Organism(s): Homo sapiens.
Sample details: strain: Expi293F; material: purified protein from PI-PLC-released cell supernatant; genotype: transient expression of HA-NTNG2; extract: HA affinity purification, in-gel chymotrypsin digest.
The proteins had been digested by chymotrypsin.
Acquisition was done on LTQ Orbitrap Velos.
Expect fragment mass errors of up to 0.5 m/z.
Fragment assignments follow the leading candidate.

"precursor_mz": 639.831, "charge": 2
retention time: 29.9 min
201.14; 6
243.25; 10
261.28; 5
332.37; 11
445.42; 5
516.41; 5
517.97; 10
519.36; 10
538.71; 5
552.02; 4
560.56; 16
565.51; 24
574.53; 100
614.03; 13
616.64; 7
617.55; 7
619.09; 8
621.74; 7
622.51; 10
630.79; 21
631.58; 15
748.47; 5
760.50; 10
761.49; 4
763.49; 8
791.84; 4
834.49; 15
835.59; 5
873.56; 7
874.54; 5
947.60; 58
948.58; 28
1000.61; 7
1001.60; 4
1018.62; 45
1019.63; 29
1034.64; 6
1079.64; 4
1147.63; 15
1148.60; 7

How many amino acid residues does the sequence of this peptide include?
The peptide has 12 residues.

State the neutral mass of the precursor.
By the relation M = (m/z − 1.00728) × 2, M is 1277.647 Da.

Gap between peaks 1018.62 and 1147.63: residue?
That is a gap of 129.01, so it matches glutamate (E) (residue mass 129.04).

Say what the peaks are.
{"b11++": 574.53, "b9": 947.60, "b10": 1018.62, "b10 M+1": 1019.63, "b9 M+1": 948.58, "b11-H2O++": 565.51, "precursor-H2O++": 630.79, "b8": 834.49, "b11": 1147.63, "y3": 332.37, "y7": 760.50, "b5": 519.36, "y2-H2O": 243.25, "b7": 763.49, "b11 M+1": 1148.60, "b10-H2O": 1000.61, "b8 M+1": 835.59, "y2": 261.28, "y5": 516.41, "y4": 445.42, "y10": 1079.64, "y7 M+1": 761.49}

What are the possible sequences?
AKTAFDEAIAEL 99%

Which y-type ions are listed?
y2, y3, y4, y5, y7 and y10.